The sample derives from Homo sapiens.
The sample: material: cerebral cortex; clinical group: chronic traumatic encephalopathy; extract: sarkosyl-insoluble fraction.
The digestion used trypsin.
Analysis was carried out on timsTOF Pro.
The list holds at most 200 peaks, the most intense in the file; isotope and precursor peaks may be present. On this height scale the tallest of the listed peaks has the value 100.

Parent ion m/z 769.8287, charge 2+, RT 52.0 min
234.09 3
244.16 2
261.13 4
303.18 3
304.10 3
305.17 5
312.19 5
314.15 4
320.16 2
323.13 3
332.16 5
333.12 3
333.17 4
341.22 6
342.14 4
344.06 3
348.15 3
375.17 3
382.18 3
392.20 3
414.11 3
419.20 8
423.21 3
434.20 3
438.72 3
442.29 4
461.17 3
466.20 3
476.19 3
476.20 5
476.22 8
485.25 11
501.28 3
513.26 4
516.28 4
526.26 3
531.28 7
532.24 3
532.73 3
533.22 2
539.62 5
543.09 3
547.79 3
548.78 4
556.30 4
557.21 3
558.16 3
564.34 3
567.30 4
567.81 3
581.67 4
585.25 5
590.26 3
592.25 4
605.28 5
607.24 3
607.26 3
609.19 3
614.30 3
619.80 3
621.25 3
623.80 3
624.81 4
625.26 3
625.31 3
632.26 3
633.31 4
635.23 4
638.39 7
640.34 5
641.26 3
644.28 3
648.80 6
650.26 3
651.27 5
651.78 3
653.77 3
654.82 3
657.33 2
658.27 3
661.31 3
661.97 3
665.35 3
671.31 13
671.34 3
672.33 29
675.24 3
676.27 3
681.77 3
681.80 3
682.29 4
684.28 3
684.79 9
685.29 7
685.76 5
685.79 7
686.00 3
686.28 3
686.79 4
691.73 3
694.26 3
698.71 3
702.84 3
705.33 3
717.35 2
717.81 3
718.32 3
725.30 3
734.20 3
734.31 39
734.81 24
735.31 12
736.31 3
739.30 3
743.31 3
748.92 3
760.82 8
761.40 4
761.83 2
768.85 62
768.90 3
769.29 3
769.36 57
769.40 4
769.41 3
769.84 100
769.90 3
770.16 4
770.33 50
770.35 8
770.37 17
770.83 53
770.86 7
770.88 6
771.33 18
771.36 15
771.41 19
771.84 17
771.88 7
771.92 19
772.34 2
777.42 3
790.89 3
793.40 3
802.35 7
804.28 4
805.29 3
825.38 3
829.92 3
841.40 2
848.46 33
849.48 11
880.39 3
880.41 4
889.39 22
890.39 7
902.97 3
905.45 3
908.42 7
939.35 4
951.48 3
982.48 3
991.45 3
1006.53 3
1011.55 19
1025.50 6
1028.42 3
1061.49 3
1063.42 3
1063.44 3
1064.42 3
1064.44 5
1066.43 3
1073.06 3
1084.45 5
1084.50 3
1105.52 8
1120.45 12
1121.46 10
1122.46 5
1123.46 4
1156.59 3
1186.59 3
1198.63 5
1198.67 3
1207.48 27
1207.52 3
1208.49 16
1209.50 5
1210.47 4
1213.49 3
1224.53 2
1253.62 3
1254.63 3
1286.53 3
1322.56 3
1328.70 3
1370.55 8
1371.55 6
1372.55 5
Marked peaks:
mz,ion
485.25,y3 +YFR
614.30,y4 +E
671.31,y5 +G
802.35,y6 +M
889.39,y7 +S
1063.44,y8 +C(+71.04)
1120.45,y9 +G
1207.48,y10 +S
1370.55,y11 +Y
685.79,y11++
734.31,y12++ +P
332.16,b3 +APY
419.20,b4 +S
476.22,b5 +G
650.26,b6 +C(+71.04)
305.17,y2-NH3
725.30,y12-H2O++
314.15,b3-H2O
632.26,b6-H2O
760.82,p-H2O++
734.81,y12++ 13C
735.31,y12++ 13C2
890.39,y7 13C
1121.46,y9 13C
1122.46,y9 13C2
1123.46,y9 13C3
1208.49,y10 13C
1209.50,y10 13C2
1371.55,y11 13C
1372.55,y11 13C2
First choice: APYSGC(+71.04)SMGEYFR (0.99)
Chemical formula: C67H95N17O21S2
Error: +6.4 ppm
Explained intensity: 22%
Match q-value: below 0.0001
Neutral mass: 1537.643 Da
Termini: one end was not made by the enzyme